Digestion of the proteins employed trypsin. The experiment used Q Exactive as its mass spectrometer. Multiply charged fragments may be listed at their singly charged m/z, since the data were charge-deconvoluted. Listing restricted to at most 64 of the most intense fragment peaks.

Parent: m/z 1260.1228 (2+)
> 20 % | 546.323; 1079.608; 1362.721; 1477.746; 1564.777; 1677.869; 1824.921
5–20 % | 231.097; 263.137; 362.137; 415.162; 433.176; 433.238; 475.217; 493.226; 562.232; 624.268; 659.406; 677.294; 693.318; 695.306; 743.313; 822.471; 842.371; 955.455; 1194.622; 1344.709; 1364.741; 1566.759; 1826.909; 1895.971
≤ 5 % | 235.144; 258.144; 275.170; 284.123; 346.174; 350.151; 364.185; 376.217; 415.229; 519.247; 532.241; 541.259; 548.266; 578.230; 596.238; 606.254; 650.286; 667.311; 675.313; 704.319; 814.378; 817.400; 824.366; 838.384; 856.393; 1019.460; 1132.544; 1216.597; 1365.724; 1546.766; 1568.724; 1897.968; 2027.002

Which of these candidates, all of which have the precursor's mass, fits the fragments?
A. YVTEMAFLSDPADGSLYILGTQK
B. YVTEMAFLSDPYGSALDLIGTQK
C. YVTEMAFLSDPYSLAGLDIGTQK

A, YVTEMAFLSDPADGSLYILGTQK. Looking at matched b and y ions, we get 22 for A, 19 for B and 18 for C.

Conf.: 99%
Ions assigned:
  231.097 TE internal
  235.144 a2
  258.144 y2-NH3
  263.137 b2
  275.170 y2
  284.123 DPA internal
  346.174 b3-H2O
  350.151 MAF internal
  362.137 TEM internal
  364.185 b3
  376.217 y3
  415.229 y4-H2O
  433.176 TEMA internal
  433.238 y4
  475.217 b4-H2O
  493.226 b4
  541.259 PADGSL internal
  546.323 y5
  606.254 b5-H2O
  624.268 b5
  659.406 y6
  667.311 a6
  677.294 b6-H2O
  695.306 b6
  814.378 a7
  822.471 y7
  824.366 b7-H2O
  842.371 b7
  955.455 b8
  1079.608 y10
  1194.622 y11
  1344.709 y13-H2O
  1362.721 y13
  1477.746 y14
  1546.766 y15-H2O
  1564.777 y15
  1677.869 y16
  1824.921 y17
  1895.971 y18
  2027.002 y19